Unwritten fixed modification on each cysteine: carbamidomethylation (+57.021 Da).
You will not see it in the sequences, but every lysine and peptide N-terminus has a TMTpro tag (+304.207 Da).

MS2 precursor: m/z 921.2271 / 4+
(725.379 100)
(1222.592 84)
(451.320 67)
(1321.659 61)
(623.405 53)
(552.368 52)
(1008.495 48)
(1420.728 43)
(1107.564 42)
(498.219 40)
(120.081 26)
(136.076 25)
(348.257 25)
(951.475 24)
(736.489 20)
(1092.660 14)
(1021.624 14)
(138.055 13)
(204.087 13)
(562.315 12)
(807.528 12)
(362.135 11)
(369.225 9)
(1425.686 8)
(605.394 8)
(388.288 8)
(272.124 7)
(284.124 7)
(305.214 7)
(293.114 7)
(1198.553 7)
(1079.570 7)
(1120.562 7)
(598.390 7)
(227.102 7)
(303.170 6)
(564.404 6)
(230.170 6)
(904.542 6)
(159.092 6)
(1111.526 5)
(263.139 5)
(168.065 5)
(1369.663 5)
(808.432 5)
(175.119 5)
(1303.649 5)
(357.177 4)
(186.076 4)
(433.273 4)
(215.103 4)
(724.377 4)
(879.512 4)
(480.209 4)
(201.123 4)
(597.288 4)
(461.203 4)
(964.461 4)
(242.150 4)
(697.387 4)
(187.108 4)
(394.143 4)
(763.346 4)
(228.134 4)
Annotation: 451.320 [y1 +K] | 552.368 [y2 +T] | 623.405 [y3 +A] | 736.489 [y4 +L] | 807.528 [y5 +A] | 1021.624 [y7 +VD] | 1092.660 [y8 +A] | 433.273 [b1 +Q] | 562.315 [b2 +E] | 725.379 [b3 +Y] | 951.475 [b5 +PE] | 1008.495 [b6 +G] | 1107.564 [b7 +V] | 1222.592 [b8 +D] | 1321.659 [b9 +V] | 1420.728 [b10 +V] | 605.394 [y3-H2O] | 904.542 [y6-H2O] | 1303.649 [b9-H2O] | 697.387 [a3] | 1079.570 [a7] | 187.108 [SV internal] | 215.103 [VD internal] | 227.102 [PE internal] | 263.139 [VY internal] | 272.124 [GVD internal] | 284.124 [PEG internal] | 293.114 [EY internal] | 357.177 [AVDA internal] | 394.143 [MFD internal] | 498.219 [PEGVD internal] | 597.288 [PEGVDV internal] | 120.081 [Imm-F] | 136.076 [Imm-Y] | 305.214 [cleaved tag]
Peptide call: QEYPEGVDVVYESVGGAMFDLAVDALATK
Match probability: 0.99
PTMs: only the fixed ones
Mass error: +0.3 ppm
Share of listed intensity explained: 81%
Protein's organism: Rattus norvegicus
Residues the ladder does not order: P4-E5, Y11-L21, V23-D24

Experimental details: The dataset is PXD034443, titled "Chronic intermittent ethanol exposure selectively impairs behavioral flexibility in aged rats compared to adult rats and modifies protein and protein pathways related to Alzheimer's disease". The origin of the sample is Rattus norvegicus. Sample details: material: hippocampus; time: young adult (8 weeks old at start); tmt mix: ethanol gavage and water gavage rats; fraction: 24. Enzyme: trypsin. Acquisition instrument: Q Exactive HF.